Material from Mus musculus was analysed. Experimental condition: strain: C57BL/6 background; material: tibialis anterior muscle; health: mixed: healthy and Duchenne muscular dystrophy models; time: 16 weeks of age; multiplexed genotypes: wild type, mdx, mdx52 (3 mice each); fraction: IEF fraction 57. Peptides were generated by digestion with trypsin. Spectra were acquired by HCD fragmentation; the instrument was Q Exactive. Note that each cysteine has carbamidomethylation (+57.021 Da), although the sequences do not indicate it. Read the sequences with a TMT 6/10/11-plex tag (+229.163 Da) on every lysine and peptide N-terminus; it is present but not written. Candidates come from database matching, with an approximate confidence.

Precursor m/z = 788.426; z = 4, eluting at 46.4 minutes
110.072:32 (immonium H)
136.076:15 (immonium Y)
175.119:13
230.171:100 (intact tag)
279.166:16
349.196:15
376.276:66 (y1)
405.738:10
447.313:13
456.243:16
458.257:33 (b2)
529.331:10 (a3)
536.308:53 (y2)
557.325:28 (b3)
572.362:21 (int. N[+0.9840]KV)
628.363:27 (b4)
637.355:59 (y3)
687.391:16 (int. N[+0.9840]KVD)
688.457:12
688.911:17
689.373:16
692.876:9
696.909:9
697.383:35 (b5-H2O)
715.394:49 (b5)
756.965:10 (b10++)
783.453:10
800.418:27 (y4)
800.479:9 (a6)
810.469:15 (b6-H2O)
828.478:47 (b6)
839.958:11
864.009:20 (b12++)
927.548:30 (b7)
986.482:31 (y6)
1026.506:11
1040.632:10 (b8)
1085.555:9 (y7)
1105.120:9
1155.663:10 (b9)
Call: NNVASLVIN[+0.9840]KVDHSDVGEYTCK
ID confidence: very strong
Modified residues: deamidation on N9; Elemental formula: C128[13C]12H227N32[15N]3O44S; Theoretical neutral mass: 3149.6635 Da; Bonds covered: 16 of 21; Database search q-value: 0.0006; Neutral mass: 3149.675 Da; Residues the ladder does not order: N1-N2, V11-D12, H13-D15, G17-E18